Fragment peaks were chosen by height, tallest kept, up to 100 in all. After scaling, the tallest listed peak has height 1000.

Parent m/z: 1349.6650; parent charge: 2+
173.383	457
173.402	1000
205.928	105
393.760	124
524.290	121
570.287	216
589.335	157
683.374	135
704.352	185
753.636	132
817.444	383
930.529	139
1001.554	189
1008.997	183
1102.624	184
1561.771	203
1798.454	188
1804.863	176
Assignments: 589.335 y5 | 704.352 y6 | 817.444 y7 | 930.529 y8 | 1001.554 y9 | 1102.624 y10 | 570.287 b7 | 683.374 b8
Top hit: VGGVAADLPDGWEDDVTAIIDTIEAR
Confidence in the match: 0.90
Error: +0.8 ppm; Intensity explained: 37%; Cleavages seen: 8 of 25; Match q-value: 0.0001; Taxon: Ferrimicrobium acidiphilum; Precursor neutral mass: 2697.315 Da; Stretches of unproven order: V1-D7, P9-V16, T22-R26

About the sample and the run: Sample origin: Ferrimicrobium acidiphilum DSM 19497. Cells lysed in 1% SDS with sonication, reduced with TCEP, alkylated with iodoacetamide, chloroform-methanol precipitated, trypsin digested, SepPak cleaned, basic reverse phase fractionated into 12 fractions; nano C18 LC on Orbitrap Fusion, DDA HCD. Conditions of this sample: run type: fraction series; strain: DSM 19497; material: cells; fraction: basic reverse phase fraction 09. The peptides result from digestion with trypsin. Run on Orbitrap Fusion, fragmented with HCD.